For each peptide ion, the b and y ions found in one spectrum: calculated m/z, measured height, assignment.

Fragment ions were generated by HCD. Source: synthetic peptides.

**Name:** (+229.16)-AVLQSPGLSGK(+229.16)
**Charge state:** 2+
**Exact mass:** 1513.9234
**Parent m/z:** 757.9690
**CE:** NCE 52
m/z        Relative   ion
================================
787.488    2          y6
690.435    2          y5
641.418    4          b4
633.413    1          y4
520.329    6          y3
513.360    12         b3
433.297    5          y2
400.276    43         b2
376.276    5          y1
301.207    100        b1
END

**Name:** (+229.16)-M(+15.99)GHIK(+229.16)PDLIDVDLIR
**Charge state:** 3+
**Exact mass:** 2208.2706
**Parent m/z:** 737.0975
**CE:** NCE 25
m/z        Relative   ion
================================
1168.657   36         y10
1018.087   17         b14^2+
961.545    16         b13^2+
956.578    55         y8
917.043    14         y14^2+
905.003    67         b12^2+
888.533    5          y13^2+
847.489    4          b11^2+
843.493    3          y7
820.003    9          y12^2+
797.955    60         b10^2+
763.461    15         y11^2+
740.442    5          b9^2+
684.370    11         b4
627.357    100        b7^2+
615.382    41         y5
571.286    6          b3
521.318    53         b5^2+
401.287    48         y3
377.206    2          b1
175.119    21         y1
END

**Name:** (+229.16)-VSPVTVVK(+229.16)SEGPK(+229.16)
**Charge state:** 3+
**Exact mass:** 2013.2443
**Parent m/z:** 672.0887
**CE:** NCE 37
m/z        Relative   ion
================================
1686.020   1          y12
1501.935   1          y10
1484.909   2          b10
1402.867   5          y9
1301.819   4          y8
1268.834   1          b8
1202.751   12         y7
1103.682   17         y6
911.576    15         b7
843.514    100        y12^2+
819.995    2          b12^2+
812.508    18         b6
799.998    76         y11^2+
771.469    17         b11^2+
751.471    6          y10^2+
746.425    54         y5
742.958    42         b10^2+
713.440    21         b5
701.937    27         y9^2+
678.437    14         b9^2+
659.393    19         y4
651.413    19         y8^2+
634.921    41         b8^2+
612.392    17         b4
601.879    25         y7^2+
552.345    25         y6^2+
530.350    69         y3
513.323    2          b3
473.328    27         y2
416.271    64         b2
376.276    13         y1
329.239    80         b1
END

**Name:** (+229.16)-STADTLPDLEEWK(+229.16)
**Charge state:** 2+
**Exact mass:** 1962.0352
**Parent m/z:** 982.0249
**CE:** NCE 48
m/z        Relative   ion
================================
1145.604   1          y7
1030.525   3          b8
933.524    1          y5
820.440    2          y4
818.446    4          b6
705.362    20         b5
691.398    4          y3
604.314    100        b4
562.355    15         y2
489.287    13         b3
418.250    22         b2
376.276    25         y1
317.202    32         b1
END

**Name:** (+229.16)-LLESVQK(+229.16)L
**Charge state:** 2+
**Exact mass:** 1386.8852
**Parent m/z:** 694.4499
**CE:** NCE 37
m/z        Relative   ion
================================
1045.646   45         y7
932.561    39         y6
899.540    23         b6
803.519    41         y5
771.481    27         b5
716.487    15         y4
672.413    46         b4
628.903    30         b7^2+
617.418    41         y3
585.381    60         b3
489.360    40         y2
456.338    51         b2
402.263    3          y5^2+
343.254    100        b1
END

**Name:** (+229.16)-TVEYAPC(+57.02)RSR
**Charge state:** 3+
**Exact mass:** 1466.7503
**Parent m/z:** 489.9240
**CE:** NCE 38
m/z        Relative   ion
================================
909.436    1          y7
793.429    13         b5
746.373    2          y6
722.392    38         b4
675.336    14         y5
647.327    7          b9^2+
603.811    4          b8^2+
578.283    2          y4
569.277    11         y9^2+
559.329    100        b3
519.743    6          y8^2+
455.222    46         y7^2+
430.286    22         b2
418.252    1          y3
373.690    8          y6^2+
338.171    23         y5^2+
331.218    11         b1
262.151    7          y2
209.630    2          y3^2+
175.119    13         y1
END

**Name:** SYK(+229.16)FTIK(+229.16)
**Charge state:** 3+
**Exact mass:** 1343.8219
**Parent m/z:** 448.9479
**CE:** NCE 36
m/z        Relative   ion
================================
856.477    2          b5
755.429    6          b4
737.476    14         y4
629.402    2          y6^2+
608.361    56         b3
590.407    45         y3
547.871    32         y5^2+
489.360    90         y2
428.742    1          b5^2+
378.218    1          b4^2+
376.276    100        y1
304.684    5          b3^2+
251.103    10         b2
END

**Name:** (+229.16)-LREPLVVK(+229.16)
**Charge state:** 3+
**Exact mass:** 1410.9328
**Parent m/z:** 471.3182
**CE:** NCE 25
m/z        Relative   ion
================================
1036.672   4          b7
937.603    7          b6
913.592    3          y6
838.535    5          b5
784.549    52         y5
687.497    5          y4
574.413    44         y3
535.350    2          y7^2+
518.839    18         b7^2+
499.355    3          b2
475.344    82         y2
469.305    34         b6^2+
457.300    11         y6^2+
419.771    24         b5^2+
392.778    3          y5^2+
376.276    42         y1
363.229    4          b4^2+
343.254    2          b1
314.703    100        b3^2+
287.710    4          y3^2+
250.181    15         b2^2+
238.176    6          y2^2+
END

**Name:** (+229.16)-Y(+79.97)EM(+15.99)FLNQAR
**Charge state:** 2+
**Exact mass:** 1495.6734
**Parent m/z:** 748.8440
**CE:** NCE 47
m/z        Relative   ion
================================
896.346    4          b4
749.278    10         b3
748.410    20         y6
602.242    67         b2
601.342    13         y5
488.258    17         y4
473.200    54         b1
374.215    16         y3
246.156    26         y2
175.119    100        y1
END

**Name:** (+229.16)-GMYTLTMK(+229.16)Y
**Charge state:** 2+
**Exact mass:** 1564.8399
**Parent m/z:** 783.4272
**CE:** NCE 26
m/z        Relative   ion
================================
1148.622   25         y7
985.559    25         y6
771.427    50         y4
692.890    100        b8^2+
581.295    25         b3
418.232    25         b2
END

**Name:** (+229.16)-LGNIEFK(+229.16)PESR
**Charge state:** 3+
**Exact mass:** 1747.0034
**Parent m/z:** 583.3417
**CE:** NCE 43
m/z        Relative   ion
================================
1405.764   2          y10
1121.615   4          y7
992.573    4          y6
903.514    6          b6
845.504    3          y5
787.453    6          b10^2+
756.445    18         b5
743.937    3          b9^2+
703.385    5          y10^2+
630.889    9          b7^2+
627.403    15         b4
561.311    2          y7^2+
514.319    54         b3
496.790    10         y6^2+
488.246    31         y4
423.256    3          y5^2+
400.276    15         b2
391.194    2          y3
343.254    21         b1
262.151    100        y2
175.119    42         y1
END

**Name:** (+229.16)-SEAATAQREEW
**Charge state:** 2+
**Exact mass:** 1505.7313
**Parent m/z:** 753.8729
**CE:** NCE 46
m/z        Relative   ion
================================
1190.544   5          y10
1061.501   10         y9
990.464    8          y8
919.427    6          y7
888.462    13         b7
818.379    8          y6
760.404    23         b6
689.367    73         b5
619.283    10         y4
588.319    100        b4
522.785    7          b8^2+
517.282    87         b3
446.245    81         b2
317.202    30         b1
205.097    9          y1
END